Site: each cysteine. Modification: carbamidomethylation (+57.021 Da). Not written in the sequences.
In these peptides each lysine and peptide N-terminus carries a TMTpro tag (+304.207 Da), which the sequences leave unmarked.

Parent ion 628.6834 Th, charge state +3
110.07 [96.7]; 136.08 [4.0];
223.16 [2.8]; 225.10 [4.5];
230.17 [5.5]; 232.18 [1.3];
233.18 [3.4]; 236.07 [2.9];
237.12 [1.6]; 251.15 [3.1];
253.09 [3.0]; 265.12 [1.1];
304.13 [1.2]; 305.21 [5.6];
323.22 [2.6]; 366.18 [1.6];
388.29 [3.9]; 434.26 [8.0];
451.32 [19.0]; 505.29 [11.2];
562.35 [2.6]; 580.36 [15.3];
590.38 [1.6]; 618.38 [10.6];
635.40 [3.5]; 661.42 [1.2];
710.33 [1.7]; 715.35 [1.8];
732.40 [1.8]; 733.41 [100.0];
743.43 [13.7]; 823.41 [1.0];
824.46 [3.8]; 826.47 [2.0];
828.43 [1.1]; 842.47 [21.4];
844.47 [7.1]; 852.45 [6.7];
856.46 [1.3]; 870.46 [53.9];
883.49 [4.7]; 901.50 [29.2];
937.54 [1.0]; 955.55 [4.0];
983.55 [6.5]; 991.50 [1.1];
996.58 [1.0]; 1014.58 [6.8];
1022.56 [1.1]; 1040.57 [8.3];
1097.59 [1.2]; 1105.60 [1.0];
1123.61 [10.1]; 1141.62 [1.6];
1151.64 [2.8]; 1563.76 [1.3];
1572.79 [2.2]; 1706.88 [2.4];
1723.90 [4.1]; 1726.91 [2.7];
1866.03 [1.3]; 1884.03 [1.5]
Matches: {"EALDHLGTYEK": "very high, 99%"}
PTMs: only the fixed ones
Calculated monoisotopic mass: 1883.0286 Da
Error: -0.1 ppm
Share of listed intensity explained: 89%
Protein: N-alpha-acetyltransferase 15, NatA auxiliary subunit (NAA15, A0A9F2QY55)
Residues: 208-218
Taxon: Python bivittatus
Marked peaks: b4 = 733.41, immonium H = 110.07, b5 = 870.46, y5 = 901.50, a5 = 842.47, y1 = 451.32, y2 = 580.36, y3 = 743.43, b2 = 505.29, b3 = 618.38, b8-H2O = 1123.61, b7 = 1040.57, b1 = 434.26, y4 = 844.47, y6 = 1014.58, b5-H2O = 852.45, b6 = 983.55, intact tag = 305.21, y5-H2O = 883.49, int(DH-CO) = 225.10, immonium Y = 136.08, a6 = 955.55, int(HL) = 251.15, int(DH) = 253.09, y7 = 1151.64, int(HL-CO) = 223.16, y2-H2O = 562.35, int(LDH) = 366.18, int(TY-CO) = 237.12, a3 = 590.38, b8 = 1141.62, p = 1884.03, int(TY) = 265.12, b7-H2O = 1022.56, y6-H2O = 996.58

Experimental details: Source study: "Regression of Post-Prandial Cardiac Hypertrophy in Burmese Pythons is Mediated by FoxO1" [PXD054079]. Sample from Python bivittatus. Conditions of this sample: material: heart ventricle tissue; mixed: pooled feeding timepoints (TMT multiplex). Proteins were cut into peptides with trypsin. The instrument in this experiment was Q Exactive HF-X. Peaks come from MaxQuant's processed lists, in which most multiply charged fragments are given as 1+.